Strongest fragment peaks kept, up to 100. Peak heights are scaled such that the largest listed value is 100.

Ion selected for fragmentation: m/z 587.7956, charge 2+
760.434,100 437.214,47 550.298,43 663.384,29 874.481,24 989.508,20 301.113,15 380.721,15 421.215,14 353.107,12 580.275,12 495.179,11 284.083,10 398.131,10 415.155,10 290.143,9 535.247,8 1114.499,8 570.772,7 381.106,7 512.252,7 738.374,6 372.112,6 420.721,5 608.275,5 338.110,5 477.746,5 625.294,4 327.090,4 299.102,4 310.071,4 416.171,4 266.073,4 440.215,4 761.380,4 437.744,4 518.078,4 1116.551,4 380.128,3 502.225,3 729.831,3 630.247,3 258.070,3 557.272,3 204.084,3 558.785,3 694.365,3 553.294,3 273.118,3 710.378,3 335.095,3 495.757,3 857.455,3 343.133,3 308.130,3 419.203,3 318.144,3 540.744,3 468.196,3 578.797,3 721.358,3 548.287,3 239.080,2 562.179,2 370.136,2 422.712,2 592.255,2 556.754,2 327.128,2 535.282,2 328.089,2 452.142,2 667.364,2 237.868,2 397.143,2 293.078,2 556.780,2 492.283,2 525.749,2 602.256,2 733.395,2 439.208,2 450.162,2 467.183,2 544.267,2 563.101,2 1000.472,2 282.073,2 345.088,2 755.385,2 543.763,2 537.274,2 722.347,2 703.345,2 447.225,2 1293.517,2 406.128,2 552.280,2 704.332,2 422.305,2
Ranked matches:
1. ANDNPLLFDR: 99%
Mods: none | Molecular formula: C51H79N15O17 | Precursor error: -1.0 ppm | Bond coverage: 9 of 9 | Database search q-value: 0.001 | Protein: Beta-xylanase (CHGG_00304, Q2HHK0) | Protein positions: 356-365 | Protein's organism: Chaetomium globosum | Precursor neutral mass: 1173.577 Da | Residues whose order the peaks leave open: none
Explained peaks: y2 +DR = 290.14, y3 +F = 437.21, y4 +L = 550.30, y5 +L = 663.38, y6 +P = 760.43, y6^2+ = 380.72, y7 +N = 874.48, y7^2+ = 437.74, y8 +D = 989.51, y9^2+ +N = 552.28, b3 +AND = 301.11, b4 +N = 415.16, b6 +PL = 625.29, b7 +L = 738.37, b9 +FD = 1000.47, y3-H2O = 419.20, y7-NH3 = 857.46, y9-NH3^2+ = 543.76, b3-NH3 = 284.08, b4-H2O = 397.14, b4-NH3 = 398.13, b5-NH3 = 495.18, b6-NH3 = 608.28, b7-NH3 = 721.36, a3 = 273.12, precursor-H2O^2+ = 578.80, int DNP = 327.13, int DNPL = 440.22, y9-NH3^2+ isotope = 544.27

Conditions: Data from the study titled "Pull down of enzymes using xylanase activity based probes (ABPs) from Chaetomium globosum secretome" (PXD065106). Organism: Chaetomium globosum. The digestion used trypsin. Spectra were acquired on timsTOF HT.